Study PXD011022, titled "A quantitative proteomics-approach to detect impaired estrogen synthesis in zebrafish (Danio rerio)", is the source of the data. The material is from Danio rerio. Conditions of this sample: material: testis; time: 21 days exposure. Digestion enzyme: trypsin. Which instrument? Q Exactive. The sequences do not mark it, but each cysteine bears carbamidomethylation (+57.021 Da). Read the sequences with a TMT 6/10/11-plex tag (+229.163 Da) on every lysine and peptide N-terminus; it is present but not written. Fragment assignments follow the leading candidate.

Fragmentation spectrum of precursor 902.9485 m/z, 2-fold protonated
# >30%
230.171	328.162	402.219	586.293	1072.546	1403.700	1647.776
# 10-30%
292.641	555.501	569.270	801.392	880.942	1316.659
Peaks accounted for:
  586.293 y_6
  1316.659 y_14
  1403.700 y_15
  402.219 b_2
  801.392 b_7
  1072.546 b_10
  328.162 y_3-17
  569.270 y_6-17
  230.171 whole tag
Interpretation: GDSGPTGLTGFP[Oxidation]GAP[Oxidation]GR
Certainty: low, 40%
Neutral mass: 1803.882 Da